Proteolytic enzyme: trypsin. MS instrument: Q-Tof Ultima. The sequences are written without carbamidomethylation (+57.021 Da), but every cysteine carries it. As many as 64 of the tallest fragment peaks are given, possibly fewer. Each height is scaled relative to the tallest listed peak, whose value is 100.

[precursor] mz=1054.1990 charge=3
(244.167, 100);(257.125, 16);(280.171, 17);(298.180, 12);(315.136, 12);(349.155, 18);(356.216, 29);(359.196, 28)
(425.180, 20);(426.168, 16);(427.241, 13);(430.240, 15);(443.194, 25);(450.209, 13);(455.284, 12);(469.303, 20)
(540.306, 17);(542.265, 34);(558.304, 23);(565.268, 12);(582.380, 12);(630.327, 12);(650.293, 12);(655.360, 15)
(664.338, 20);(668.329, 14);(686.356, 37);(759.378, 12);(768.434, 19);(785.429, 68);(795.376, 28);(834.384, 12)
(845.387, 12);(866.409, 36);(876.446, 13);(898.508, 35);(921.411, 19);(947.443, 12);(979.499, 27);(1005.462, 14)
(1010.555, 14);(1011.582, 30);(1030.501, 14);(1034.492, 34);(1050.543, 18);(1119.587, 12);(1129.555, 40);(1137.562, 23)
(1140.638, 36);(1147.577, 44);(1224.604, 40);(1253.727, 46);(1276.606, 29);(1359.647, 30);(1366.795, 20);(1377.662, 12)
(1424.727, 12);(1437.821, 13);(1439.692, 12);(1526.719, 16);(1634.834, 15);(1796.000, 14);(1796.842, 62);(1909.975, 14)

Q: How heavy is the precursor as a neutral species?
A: Take the m/z, subtract 1.00728, multiply what remains by 3, and you get 3159.575 Da.

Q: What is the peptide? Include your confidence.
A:
#1 KLSDNDATANVFYSPLSISSALAMVMMGAR, 99%

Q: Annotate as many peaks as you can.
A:
b11	1129.555
y12	1224.604
y8	866.409
b12	1276.606
internal ISSA	359.196
y7	795.376
y9	979.499
b5	558.304
y11	1137.562
y8-NH3^2	425.180
y6	664.338
y10	1050.543
internal SPL-H2O	280.171
b14	1526.719
y16	1634.834
b10	1030.501
b9-NH3^2	450.209
b13	1439.692
y11-H2O	1119.587
y14	1424.727
b12-NH3^2	630.327
b8	845.387
y5	565.268
internal SPL	298.180

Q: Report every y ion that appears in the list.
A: y5, y6, y7, y8, y9, y10, y11, y12, y14 and y16.

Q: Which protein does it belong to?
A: Leukocyte elastase inhibitor (LOC115569725, A0A671Z2S9), residues 21 to 50.

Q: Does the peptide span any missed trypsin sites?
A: The sequence shows 1: after K1.